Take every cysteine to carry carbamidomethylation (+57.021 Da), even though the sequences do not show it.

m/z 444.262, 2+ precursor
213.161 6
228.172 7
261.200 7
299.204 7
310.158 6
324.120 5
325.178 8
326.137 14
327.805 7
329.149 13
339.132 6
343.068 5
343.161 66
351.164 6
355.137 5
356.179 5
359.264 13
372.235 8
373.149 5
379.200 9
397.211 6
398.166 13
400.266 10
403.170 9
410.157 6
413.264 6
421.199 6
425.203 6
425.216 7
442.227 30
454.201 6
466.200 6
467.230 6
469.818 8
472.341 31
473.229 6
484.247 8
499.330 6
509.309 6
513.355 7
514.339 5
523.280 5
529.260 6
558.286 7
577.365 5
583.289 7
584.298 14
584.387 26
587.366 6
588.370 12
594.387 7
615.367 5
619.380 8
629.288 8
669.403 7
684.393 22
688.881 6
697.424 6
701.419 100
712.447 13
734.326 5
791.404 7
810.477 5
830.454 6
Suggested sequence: SVNDIVIK (very high)
Modified residues: none
Molecular formula: C39H70N10O13
Intensity explained: 41%
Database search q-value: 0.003
Protein match: Acetyltransferase component of pyruvate dehydrogenase complex (CCNA_01803, A0A0H3C893)
Species: Caulobacter vibrioides
Measured neutral mass: 886.509 Da
Fragment ions:
| m/z | ion |
|---|---|
| 343.161 | NDI internal |
| 359.264 | y3 |
| 398.166 | b4-H2O |
| 442.227 | VNDI internal |
| 472.341 | y4 |
| 529.260 | b5 |
| 587.366 | y5 |
| 684.393 | y6-NH3 |
| 701.419 | y6 |

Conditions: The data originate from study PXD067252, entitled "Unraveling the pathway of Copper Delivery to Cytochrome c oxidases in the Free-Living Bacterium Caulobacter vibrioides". The sample was prepared from Caulobacter vibrioides NA1000. Experimental condition: strain: NA1000; material: whole cells. Digestion of the proteins employed trypsin. Mass spectrometer used: timsTOF Pro.